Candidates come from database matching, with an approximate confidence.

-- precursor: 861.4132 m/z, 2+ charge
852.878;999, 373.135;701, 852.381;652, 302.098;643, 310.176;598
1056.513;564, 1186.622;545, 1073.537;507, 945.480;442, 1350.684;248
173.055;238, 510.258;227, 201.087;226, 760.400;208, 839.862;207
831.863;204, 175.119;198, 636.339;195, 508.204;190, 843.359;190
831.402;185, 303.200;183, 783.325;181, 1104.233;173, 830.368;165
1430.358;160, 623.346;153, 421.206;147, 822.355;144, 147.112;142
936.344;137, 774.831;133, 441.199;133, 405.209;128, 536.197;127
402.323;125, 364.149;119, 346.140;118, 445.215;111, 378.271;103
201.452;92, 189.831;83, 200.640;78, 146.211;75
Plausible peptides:
1) GDEAYLQNAHIAEYK (0.99)
Modified residues: none
Molecular formula: C76H112N20O26
Theoretical neutral mass: 1720.8057 Da
Explained intensity: 53%
Cleavages seen: 11 of 14
Protein: SsrA-binding protein (smpB, Q6MQ46)
Residues: 54-68
Order not fixed by the main ion series: G1-D2, N8-A9, A12-E13
Peak assignments: 147.112 [y1]; 310.176 [y2]; 510.258 [y4]; 623.346 [y5]; 760.400 [y6]; 945.480 [y8]; 1073.537 [y9]; 1186.622 [y10]; 173.055 [b2]; 302.098 [b3]; 373.135 [b4]; 536.197 [b5]; 421.206 [y3-H2O]; 1056.513 [y9-NH3]; 508.204 [a5]; 201.087 [internal EA]; 346.140 [internal EAY-H2O]; 364.149 [internal EAY]

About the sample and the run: Sample conditions: organism: Bdellovibrio bacteriovorus; material: cells; extract: whole cell extract; method: Q Exactive, HCD, 120 min gradient. Peptides were generated by digestion with trypsin. The experiment used HCD for fragmentation.